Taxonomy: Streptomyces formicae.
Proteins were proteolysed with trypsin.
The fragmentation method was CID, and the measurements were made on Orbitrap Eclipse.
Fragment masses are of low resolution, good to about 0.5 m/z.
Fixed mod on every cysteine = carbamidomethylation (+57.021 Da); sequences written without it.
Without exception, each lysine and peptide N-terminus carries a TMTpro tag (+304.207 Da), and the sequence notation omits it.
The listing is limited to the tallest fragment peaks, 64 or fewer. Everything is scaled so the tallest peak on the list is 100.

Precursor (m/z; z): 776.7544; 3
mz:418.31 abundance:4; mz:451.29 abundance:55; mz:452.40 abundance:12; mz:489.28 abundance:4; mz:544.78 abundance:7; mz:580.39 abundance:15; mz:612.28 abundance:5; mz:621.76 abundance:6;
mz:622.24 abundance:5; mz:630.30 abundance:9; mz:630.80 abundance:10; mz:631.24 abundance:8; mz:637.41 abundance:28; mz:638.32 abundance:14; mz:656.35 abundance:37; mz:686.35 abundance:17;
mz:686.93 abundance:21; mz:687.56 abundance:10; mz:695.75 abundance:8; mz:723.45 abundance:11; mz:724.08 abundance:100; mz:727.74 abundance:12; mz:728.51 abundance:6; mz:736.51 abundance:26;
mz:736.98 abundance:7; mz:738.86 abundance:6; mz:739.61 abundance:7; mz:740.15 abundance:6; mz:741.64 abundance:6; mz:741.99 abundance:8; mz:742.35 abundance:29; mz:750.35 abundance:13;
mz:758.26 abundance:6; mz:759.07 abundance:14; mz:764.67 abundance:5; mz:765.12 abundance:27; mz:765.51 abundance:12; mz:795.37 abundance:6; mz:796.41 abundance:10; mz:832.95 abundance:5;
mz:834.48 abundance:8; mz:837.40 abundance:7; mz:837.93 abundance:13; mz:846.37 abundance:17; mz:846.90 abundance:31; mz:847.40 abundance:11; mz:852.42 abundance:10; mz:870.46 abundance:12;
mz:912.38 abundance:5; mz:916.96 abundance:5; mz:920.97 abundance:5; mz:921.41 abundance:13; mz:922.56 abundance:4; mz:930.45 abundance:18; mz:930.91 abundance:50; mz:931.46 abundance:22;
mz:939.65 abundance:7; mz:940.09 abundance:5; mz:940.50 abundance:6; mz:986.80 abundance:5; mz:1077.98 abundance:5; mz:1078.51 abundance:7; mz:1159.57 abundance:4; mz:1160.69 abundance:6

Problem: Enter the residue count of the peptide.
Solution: It has 17 residues.

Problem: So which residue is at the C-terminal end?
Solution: K, lysine.

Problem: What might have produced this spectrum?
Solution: IWGAGGELATESGGTWK 0.99

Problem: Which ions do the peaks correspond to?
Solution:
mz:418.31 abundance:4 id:b1; mz:451.29 abundance:55 id:y1; mz:452.40 abundance:12 id:y1 M+1; mz:489.28 abundance:4 id:unassigned; mz:544.78 abundance:7 id:b8(2+); mz:580.39 abundance:15 id:b9(2+); mz:612.28 abundance:5 id:unassigned; mz:621.76 abundance:6 id:unassigned;
mz:622.24 abundance:5 id:unassigned; mz:630.30 abundance:9 id:unassigned; mz:630.80 abundance:10 id:b10(2+); mz:631.24 abundance:8 id:unassigned; mz:637.41 abundance:28 id:y2; mz:638.32 abundance:14 id:y2 M+1; mz:656.35 abundance:37 id:unassigned; mz:686.35 abundance:17 id:b11-18(2+);
mz:686.93 abundance:21 id:unassigned; mz:687.56 abundance:10 id:unassigned; mz:695.75 abundance:8 id:unassigned; mz:723.45 abundance:11 id:unassigned; mz:724.08 abundance:100 id:unassigned; mz:727.74 abundance:12 id:unassigned; mz:728.51 abundance:6 id:unassigned; mz:736.51 abundance:26 id:unassigned;
mz:736.98 abundance:7 id:unassigned; mz:738.86 abundance:6 id:b12(2+); mz:739.61 abundance:7 id:unassigned; mz:740.15 abundance:6 id:unassigned; mz:741.64 abundance:6 id:unassigned; mz:741.99 abundance:8 id:unassigned; mz:742.35 abundance:29 id:y11(2+); mz:750.35 abundance:13 id:unassigned;
mz:758.26 abundance:6 id:unassigned; mz:759.07 abundance:14 id:unassigned; mz:764.67 abundance:5 id:unassigned; mz:765.12 abundance:27 id:unassigned; mz:765.51 abundance:12 id:unassigned; mz:795.37 abundance:6 id:y4; mz:796.41 abundance:10 id:unassigned; mz:832.95 abundance:5 id:unassigned;
mz:834.48 abundance:8 id:y14(2+) or y5-18; mz:837.40 abundance:7 id:unassigned; mz:837.93 abundance:13 id:unassigned; mz:846.37 abundance:17 id:unassigned; mz:846.90 abundance:31 id:b15(2+); mz:847.40 abundance:11 id:unassigned; mz:852.42 abundance:10 id:y5; mz:870.46 abundance:12 id:unassigned;
mz:912.38 abundance:5 id:unassigned; mz:916.96 abundance:5 id:unassigned; mz:920.97 abundance:5 id:unassigned; mz:921.41 abundance:13 id:y6-18; mz:922.56 abundance:4 id:unassigned; mz:930.45 abundance:18 id:b16-18(2+); mz:930.91 abundance:50 id:unassigned; mz:931.46 abundance:22 id:unassigned;
mz:939.65 abundance:7 id:unassigned; mz:940.09 abundance:5 id:unassigned; mz:940.50 abundance:6 id:unassigned; mz:986.80 abundance:5 id:unassigned; mz:1077.98 abundance:5 id:unassigned; mz:1078.51 abundance:7 id:unassigned; mz:1159.57 abundance:4 id:b9; mz:1160.69 abundance:6 id:unassigned

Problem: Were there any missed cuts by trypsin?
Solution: Count: 0.

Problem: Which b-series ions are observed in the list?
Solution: b1, b8, b9, b10, b12 and b15.